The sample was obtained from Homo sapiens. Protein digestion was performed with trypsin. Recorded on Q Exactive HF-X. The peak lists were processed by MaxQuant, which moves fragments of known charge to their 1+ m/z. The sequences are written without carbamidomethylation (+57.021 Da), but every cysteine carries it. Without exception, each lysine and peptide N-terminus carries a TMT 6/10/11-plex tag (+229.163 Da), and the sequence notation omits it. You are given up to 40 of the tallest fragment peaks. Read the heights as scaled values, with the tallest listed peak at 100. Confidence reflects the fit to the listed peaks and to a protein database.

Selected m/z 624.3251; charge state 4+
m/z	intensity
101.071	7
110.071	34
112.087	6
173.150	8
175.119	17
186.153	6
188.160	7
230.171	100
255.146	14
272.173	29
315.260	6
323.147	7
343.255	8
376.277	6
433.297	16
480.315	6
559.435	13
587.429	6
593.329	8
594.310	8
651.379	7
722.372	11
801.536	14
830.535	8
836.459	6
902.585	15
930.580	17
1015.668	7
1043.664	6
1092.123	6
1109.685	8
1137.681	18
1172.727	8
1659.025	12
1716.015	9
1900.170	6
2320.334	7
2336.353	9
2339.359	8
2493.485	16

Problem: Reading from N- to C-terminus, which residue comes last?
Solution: K = lysine.

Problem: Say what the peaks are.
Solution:
  376.28 y1
  433.30 y2
  593.33 y3
  722.37 y4
  343.26 b1
  480.32 b2
  651.38 b4
  1137.68 b6
  315.26 a1
  1109.69 a6
  110.07 H immonium
  230.17 tag ion

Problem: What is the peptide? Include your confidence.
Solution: IHNGEKPYTCNECGK [99%]